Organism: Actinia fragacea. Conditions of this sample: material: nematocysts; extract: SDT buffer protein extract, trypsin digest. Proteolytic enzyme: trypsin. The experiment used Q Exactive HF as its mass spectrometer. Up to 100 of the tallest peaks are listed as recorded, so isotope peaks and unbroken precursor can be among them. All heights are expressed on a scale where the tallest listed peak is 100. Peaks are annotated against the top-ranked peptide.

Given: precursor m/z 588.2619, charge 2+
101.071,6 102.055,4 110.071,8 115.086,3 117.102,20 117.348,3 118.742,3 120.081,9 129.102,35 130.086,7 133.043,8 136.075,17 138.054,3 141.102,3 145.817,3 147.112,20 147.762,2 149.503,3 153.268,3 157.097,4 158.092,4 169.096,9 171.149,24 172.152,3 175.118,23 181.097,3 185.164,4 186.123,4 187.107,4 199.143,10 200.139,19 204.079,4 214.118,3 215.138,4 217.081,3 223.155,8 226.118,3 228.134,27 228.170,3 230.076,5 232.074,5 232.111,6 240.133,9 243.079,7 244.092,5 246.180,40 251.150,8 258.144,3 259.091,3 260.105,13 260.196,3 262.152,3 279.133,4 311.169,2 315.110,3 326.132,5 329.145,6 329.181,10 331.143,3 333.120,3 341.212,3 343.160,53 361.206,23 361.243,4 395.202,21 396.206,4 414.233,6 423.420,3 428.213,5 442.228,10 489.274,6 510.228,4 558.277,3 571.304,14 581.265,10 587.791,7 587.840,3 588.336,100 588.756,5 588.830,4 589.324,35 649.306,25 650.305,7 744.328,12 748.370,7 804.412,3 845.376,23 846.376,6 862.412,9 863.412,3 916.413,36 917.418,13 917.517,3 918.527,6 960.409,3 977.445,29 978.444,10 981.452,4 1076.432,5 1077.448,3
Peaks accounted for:
175.118,y1 +R
395.202,y3 +GY
510.228,y4 +D
581.265,y5 +A
744.328,y6 +Y
845.376,y7 +T
916.413,y8 +A
260.105,b2 +VC[Carbamidomethyl]
331.143,b3 +A
158.092,y1-17
232.111,a2
244.092,int ADG
315.110,int C[Carbamidomethyl]AT-18
333.120,int C[Carbamidomethyl]AT
133.043,imm. C(cam)
136.075,imm. Y
396.206,y3 M+1
846.376,y7 M+1
917.418,y8 M+1
What it could be: {"VC[Carbamidomethyl]ATYADGYR": "99%"}
Molecular formula: C50H74N14O17S | Calculated monoisotopic mass: 1174.5077 Da | Precursor error: +1.3 ppm | Share of listed intensity explained: 21% | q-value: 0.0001 | Protein match: Uncharacterized protein LOC116291504 (LOC116291504, A0A6P8HPF1) | Location: 370-379 | Neutral mass: 1174.509 Da
Apparently also in the isolation window: VVDNVC[Carbamidomethyl]GAVSR (2+), giving b2 199.143, y2 262.152, b4 428.213, y5 489.274, y6 649.306, y7 748.370, y8 862.412, y9 977.445